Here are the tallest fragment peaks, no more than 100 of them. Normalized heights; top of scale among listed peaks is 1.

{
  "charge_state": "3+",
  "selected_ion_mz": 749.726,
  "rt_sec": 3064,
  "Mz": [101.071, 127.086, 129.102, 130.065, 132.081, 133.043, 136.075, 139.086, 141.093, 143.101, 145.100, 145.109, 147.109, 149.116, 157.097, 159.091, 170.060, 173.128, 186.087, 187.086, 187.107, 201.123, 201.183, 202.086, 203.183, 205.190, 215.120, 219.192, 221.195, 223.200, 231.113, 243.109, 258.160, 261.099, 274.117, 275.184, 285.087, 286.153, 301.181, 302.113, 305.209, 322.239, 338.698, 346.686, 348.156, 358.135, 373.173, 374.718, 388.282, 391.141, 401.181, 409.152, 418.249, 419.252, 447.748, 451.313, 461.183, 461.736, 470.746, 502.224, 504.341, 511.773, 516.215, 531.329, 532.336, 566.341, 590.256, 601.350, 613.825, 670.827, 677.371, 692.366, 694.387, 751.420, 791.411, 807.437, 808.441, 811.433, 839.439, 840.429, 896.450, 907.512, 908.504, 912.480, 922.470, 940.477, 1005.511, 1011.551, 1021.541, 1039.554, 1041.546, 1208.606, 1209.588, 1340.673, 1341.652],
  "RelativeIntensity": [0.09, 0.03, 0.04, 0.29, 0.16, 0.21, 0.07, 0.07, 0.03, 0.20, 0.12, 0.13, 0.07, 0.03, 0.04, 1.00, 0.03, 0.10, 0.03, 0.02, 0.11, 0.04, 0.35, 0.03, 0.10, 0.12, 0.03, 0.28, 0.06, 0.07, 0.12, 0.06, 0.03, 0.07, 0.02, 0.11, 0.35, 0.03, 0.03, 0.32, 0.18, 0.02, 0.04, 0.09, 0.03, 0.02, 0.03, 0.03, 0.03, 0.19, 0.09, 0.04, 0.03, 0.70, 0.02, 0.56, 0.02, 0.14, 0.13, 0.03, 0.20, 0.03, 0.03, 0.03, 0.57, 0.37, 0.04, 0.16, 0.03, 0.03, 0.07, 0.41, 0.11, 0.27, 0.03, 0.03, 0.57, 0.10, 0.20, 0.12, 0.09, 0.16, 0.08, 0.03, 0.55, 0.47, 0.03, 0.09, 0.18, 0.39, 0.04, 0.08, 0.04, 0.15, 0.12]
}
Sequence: (itraq8)-NIC(cam)FTVWDVGGQDK(itraq8)
Confidence in the match: 99%
PTMs: an iTRAQ 8-plex tag on the N-terminus, carbamidomethylation on C3 and an iTRAQ 8-plex tag on K14
Explained intensity: 66%
Bond coverage: 13 of 13
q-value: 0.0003
Neutral mass: 2246.156 Da
Order not fixed by the main ion series: none
Peak annotations: 101.071 is Q immonium, 129.102 is internal VG-CO, 133.043 is C(cam) immonium, 157.097 is internal VG, 159.091 is W immonium, 173.128 is internal TV-CO, 186.087 is internal GQ, 201.123 is internal TV, 243.109 is internal GGQ, 258.160 is internal VW-CO, 274.117 is internal WD-CO, 286.153 is internal VW, 302.113 is internal WD, 305.209 is cleaved tag, 338.698 is y3-H2O++, 358.135 is internal GGQD, 391.141 is internal C(cam)FT-H2O, 401.181 is internal VWD, 409.152 is internal C(cam)FT, 419.252 is b1, 451.313 is y1, 502.224 is internal TVWD, 504.341 is a2, 511.773 is y7++, 532.336 is b2, 566.341 is y2, 677.371 is y3-NH3, 692.366 is b3, 694.387 is y3, 751.420 is y4, 791.411 is y5-NH3, 808.441 is y5, 811.433 is a4, 839.439 is b4, 907.512 is y6, 912.480 is a5, 922.470 is b5-H2O, 940.477 is b5, 1005.511 is y7-NH3, 1011.551 is a6, 1021.541 is b6-H2O, 1039.554 is b6, 1208.606 is y8, 1340.673 is b8

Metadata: Protease for the digest: trypsin. Measurements were performed with Q Exactive as the instrument.